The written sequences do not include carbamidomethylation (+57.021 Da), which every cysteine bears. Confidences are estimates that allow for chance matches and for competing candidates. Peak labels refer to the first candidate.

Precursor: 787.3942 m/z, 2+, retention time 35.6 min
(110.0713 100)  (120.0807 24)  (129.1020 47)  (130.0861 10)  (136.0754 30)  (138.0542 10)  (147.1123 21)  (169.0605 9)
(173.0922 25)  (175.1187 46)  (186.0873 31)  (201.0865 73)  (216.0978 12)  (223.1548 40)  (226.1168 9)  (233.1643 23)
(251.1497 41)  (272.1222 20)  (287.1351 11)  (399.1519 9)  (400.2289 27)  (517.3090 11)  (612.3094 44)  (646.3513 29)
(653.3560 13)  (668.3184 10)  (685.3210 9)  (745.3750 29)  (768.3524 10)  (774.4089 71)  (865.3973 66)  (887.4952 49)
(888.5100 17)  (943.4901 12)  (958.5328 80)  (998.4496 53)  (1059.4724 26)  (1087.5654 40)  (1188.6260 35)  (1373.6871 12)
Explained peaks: 173.0922 a2 | 175.1187 y1 | 201.0865 b2 | 272.1222 b3 | 287.1351 ANT internal | 517.3090 y4 | 646.3513 y5 | 774.4089 y6 | 887.4952 y7 | 958.5328 y8 | 1087.5654 y9 | 1188.6260 y10 | 1373.6871 y12
Top candidate: AEANTEAIQEQITR
Reliability: high
Lower-ranked matches: none in contention
Monoisotopic mass: 1572.7744 Da
Precursor error: -0.3 ppm
Intensity explained: 41%
From protein: CCR4-NOT transcription complex subunit 1 (CNOT1, A5YKK6)
Protein's organism: Homo sapiens
Precursor neutral mass: 1572.774 Da
Order taken from the database: A1-E2, Q11-T13

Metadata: Origin (species): Homo sapiens. The sample: clinical group: rheumatoid arthritis; material: CD14+ monocytes; treatment: tocilizumab; time: 4 months; method: LC-MS/MS Q Exactive. The technique used to fragment the peptides was HCD.